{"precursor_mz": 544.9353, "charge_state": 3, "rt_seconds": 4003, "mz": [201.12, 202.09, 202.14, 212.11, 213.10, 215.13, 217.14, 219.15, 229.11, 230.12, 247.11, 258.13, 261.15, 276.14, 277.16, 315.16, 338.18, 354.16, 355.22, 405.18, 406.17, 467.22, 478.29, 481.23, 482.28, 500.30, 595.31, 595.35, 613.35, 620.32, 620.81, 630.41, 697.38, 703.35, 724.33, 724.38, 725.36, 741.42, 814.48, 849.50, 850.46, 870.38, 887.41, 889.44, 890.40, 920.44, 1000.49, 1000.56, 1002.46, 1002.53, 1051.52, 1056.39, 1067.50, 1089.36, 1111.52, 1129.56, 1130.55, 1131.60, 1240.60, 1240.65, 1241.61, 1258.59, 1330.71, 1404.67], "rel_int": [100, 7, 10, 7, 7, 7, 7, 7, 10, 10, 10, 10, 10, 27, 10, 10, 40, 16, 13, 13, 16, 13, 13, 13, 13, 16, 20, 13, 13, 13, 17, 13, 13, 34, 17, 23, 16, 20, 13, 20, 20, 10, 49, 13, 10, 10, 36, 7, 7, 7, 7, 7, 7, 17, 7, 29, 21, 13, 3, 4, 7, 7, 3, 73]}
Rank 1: DIFQEIYEKEYR [high]
Modifications: none; Chemical formula: C75H109N17O24; Calculated mass: 1631.7831 Da; Intensity explained: 39%; Bonds covered: 7 of 11; Neutral mass: 1631.784 Da; Residues whose order the peaks leave open: D1-I2, F3-Q4, Y7-E8, Y11-R12
Fragment ions: 201.12 (a2); 229.11 (b2); 338.18 (y2); 467.22 (y3); 595.31 (y4); 620.81 (y9-NH3^2); 870.38 (y6-NH3); 887.41 (y6); 1000.49 (y7); 1111.52 (y8-H2O); 1129.56 (y8); 1240.60 (y9-NH3); 1404.67 (y10)

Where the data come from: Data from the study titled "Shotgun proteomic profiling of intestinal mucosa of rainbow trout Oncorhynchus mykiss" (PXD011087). The sample was prepared from Oncorhynchus mykiss. Recorded for this sample: material: posterior intestinal mucosa; treatment: Yersinia ruckeri biotype 2 (A7959-11) bath exposure; time: 3 days post exposure; extract: FASP tryptic digest. Enzyme: trypsin. The instrument in this experiment was TripleTOF 5600.